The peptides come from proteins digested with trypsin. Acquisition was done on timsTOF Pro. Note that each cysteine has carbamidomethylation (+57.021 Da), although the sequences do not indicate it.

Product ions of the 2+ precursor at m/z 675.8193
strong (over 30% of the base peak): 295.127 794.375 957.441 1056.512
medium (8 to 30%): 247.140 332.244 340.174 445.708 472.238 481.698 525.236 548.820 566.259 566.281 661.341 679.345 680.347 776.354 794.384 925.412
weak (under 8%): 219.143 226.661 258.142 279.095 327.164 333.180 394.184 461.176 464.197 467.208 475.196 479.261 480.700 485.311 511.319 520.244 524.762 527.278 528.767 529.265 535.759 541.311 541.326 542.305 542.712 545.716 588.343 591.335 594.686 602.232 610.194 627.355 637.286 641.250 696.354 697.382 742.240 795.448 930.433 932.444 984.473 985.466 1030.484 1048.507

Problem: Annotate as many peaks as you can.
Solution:
295.13: y2 +FE
467.21: b5
566.26: b6 +V
679.35: b7 +L
340.17: b7^2
794.38: b8 +D
957.44: b9 +Y
1056.51: b10 +V
528.77: b10^2
661.34: b7-H2O
776.35: b8-H2O
520.24: b10-NH3^2
258.14: internal TGV
279.10: internal DY
529.27: b10^2 M+1

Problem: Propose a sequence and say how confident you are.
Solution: HGNTGVLDYVFE
ID confidence: 99%

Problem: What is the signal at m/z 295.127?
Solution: The ion y2 gives the peak at m/z 295.127; it corresponds to the last 2 residues (FE), charge 1+.

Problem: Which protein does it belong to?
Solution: Protein tyrosine phosphatase CtpA (ctpA, A0A0H3C5L5), residues 162 to 173.